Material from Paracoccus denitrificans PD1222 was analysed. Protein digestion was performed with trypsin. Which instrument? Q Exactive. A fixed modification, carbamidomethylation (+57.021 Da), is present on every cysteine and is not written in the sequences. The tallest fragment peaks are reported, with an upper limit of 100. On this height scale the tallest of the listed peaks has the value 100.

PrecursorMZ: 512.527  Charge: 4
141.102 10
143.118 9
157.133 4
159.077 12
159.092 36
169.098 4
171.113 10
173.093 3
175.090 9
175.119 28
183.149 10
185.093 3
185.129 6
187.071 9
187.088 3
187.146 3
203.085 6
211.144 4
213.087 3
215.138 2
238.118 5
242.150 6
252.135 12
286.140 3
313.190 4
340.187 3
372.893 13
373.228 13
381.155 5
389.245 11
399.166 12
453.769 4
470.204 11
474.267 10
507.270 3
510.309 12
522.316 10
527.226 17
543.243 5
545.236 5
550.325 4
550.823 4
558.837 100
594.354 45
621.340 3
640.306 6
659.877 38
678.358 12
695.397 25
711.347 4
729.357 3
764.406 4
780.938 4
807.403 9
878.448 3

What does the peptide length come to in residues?
Residues: 18.

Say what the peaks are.
y1 +R 175.12
y4 +PHI 522.32
y6(2+) +VR 389.25
y7(2+) +E 453.77
y8(2+) +L 510.31
y9(2+) +P 558.84
y9(3+) 372.89
y10(2+) +A 594.35
y11(2+) +M 659.88
y12(2+) +A 695.40
b5 545.24
b7 +IA 729.36
y9-NH3(2+) 550.33
b2-H2O 213.09
b3-H2O 399.17
b4-H2O 470.20
b5-H2O 527.23
b6-H2O 640.31
b7-H2O 711.35
AP-CO internal 141.10
GI-CO internal 143.12
IA-CO internal 157.13
AP internal 169.10
GI internal 171.11
AM-CO internal 175.09
PL-CO internal 183.15
IA internal 185.13
AM internal 203.09
PL internal 211.14
AGI internal 242.15
AGIA internal 313.19
PLE internal 340.19
immonium W 159.09
y9(3+) iso1 373.23
y9-NH3(2+) iso1 550.82

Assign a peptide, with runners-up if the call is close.
ETWAGIAMAPLEVRPHIR
Probability correct: 99%
Not ruled out: none
Likely interfering peptide: DAADVAIAEGFAVER (3+), giving b2 187.07, y4 474.27, b6 543.24, y5 621.34, y6 678.36, y7 807.40